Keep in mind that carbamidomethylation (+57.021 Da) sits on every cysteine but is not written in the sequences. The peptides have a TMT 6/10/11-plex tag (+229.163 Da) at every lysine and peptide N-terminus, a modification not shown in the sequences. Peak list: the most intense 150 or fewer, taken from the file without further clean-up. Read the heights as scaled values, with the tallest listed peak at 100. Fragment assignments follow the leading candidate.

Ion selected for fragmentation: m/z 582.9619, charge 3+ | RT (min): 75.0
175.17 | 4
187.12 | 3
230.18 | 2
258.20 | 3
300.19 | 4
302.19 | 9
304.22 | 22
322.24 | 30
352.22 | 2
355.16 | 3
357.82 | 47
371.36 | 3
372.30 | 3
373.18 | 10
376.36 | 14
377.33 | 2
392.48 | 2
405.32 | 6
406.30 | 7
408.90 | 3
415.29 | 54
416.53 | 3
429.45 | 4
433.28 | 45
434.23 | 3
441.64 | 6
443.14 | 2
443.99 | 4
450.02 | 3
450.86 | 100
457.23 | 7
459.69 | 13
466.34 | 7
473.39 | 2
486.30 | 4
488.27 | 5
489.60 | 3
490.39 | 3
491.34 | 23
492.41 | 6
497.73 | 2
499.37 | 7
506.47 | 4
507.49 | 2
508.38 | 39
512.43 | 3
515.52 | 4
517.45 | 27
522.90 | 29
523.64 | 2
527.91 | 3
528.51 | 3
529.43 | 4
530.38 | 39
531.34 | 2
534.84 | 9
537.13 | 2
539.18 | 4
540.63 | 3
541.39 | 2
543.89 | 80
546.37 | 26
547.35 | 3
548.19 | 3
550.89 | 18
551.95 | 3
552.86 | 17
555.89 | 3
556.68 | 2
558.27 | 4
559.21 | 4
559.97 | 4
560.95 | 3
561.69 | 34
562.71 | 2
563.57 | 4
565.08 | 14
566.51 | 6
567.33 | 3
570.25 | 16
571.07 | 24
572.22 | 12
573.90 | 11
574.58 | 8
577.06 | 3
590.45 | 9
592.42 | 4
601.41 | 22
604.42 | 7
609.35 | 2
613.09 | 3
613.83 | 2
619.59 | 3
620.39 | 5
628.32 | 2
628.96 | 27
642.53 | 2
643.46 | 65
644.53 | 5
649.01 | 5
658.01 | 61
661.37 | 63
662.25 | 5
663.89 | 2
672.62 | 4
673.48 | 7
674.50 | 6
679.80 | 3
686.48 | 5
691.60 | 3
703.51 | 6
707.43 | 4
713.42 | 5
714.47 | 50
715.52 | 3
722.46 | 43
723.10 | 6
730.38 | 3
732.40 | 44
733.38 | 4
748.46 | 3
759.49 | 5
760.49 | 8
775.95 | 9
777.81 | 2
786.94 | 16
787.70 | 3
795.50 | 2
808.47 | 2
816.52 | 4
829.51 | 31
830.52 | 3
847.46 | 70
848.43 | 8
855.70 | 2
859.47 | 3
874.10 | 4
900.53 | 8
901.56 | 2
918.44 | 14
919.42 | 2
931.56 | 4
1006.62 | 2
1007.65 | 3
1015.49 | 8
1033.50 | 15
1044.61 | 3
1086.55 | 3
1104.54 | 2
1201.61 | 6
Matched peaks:
- 175.17: y1
- 304.22: y2
- 322.24: b5 2+ or y5-H2O 2+
- 357.82: b6 2+
- 372.30: b2
- 415.29: b7 2+
- 433.28: y3
- 434.23: y3 isotope
- 450.86: b8 2+
- 459.69: y8 2+
- 508.38: b9 2+
- 517.45: y9 2+
- 530.38: b4
- 531.34: b4 isotope
- 534.84: b10-H2O 2+
- 543.89: b10 2+
- 546.37: y4
- 547.35: y4 isotope
- 552.86: y10 2+
- 601.41: b11 2+
- 643.46: b5
- 644.53: b5 isotope
- 658.01: b12 2+
- 661.37: y5
- 662.25: y5 isotope
- 714.47: b6
- 715.52: b6 isotope
- 722.46: b13 2+
- 732.40: y6
- 733.38: y6 isotope
- 786.94: b14 2+
- 829.51: b7
- 830.52: b7 isotope
- 847.46: y7
- 848.43: y7 isotope
- 900.53: b8
- 901.56: b8 isotope
- 918.44: y8
- 919.42: y8 isotope
- 1015.49: b9 or y9-H2O
- 1033.50: y9
- 1104.54: y10
- 1201.61: b11
Peptide: AASALADADADLEER
Reliability: confident, 99%
Mass error: +0.2 ppm
Matched intensity: 65%
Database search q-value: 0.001
Protein: Charged multivesicular body protein 2a (CHMP2A, O43633)
Neutral mass: 1745.864 Da

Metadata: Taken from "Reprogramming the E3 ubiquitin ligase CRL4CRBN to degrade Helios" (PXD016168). The sample originates from Homo sapiens. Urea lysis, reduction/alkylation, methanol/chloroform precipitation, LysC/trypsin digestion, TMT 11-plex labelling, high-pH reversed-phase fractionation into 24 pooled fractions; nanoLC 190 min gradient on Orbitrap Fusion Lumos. Sample conditions: run type: fraction series; strain: Jurkat; material: cells; health: T-cell acute lymphoblastic leukemia cell line; time: 4 hours; tmt channels: vehicle (DMSO) x3, ALV1 1 µM, ALV2 1 µM; fraction: 11. The proteins underwent trypsin digestion. Acquisition: CID on Orbitrap Fusion Lumos. Fragment tolerance: 0.5 m/z.